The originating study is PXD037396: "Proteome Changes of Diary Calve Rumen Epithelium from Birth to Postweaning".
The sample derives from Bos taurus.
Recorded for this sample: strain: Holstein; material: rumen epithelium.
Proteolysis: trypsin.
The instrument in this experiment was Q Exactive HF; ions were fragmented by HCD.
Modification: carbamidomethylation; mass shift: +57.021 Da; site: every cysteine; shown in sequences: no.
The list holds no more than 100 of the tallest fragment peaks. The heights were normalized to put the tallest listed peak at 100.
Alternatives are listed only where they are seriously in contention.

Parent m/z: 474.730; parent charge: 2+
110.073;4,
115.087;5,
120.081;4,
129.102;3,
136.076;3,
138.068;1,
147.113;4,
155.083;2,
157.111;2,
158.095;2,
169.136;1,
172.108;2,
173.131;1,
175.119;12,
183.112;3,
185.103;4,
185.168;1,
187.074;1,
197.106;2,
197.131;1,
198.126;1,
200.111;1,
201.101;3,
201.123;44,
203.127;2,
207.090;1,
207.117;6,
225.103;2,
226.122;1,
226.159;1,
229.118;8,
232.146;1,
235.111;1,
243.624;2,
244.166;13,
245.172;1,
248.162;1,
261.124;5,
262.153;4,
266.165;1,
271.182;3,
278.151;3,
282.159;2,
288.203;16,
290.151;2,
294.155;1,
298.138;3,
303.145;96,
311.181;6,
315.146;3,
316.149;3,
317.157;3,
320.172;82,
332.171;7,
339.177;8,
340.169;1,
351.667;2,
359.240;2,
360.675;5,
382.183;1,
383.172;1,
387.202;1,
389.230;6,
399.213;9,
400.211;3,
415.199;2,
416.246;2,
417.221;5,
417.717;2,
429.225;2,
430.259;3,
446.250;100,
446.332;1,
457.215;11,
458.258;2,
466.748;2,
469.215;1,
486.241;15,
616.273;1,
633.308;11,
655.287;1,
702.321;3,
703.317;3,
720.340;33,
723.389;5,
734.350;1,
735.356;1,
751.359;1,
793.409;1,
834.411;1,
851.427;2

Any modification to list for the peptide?
No, none to report.

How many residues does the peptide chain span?
Number of residues: 8.

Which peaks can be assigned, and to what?
175.119 y(1); 262.153 y(2); 399.213 y(3); 486.241 y(4); 243.624 y(4)²⁺; 633.308 y(5); 317.157 y(5)²⁺; 720.340 y(6); 360.675 y(6)²⁺; 417.221 y(7)²⁺; 229.118 b(2); 316.149 b(3); 158.095 y(1)-NH3; 382.183 y(3)-NH3; 469.215 y(4)-NH3; 235.111 y(4)-NH3²⁺; 616.273 y(5)-NH3; 702.321 y(6)-H2O; 703.317 y(6)-NH3; 351.667 y(6)-H2O²⁺; 298.138 b(3)-H2O; 201.123 a(2); 110.073 H immonium; 120.081 F immonium

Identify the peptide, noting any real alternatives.
1. DLSFSHSR (99%)

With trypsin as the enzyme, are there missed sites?
No, none.

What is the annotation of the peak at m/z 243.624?
The peak at m/z 243.624 comes from y(4)²⁺, that is, the last 4 residues (SHSR), charge 2+.

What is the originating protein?
Plakophilin-1 (PKP1, Q28161), residues 224 to 231.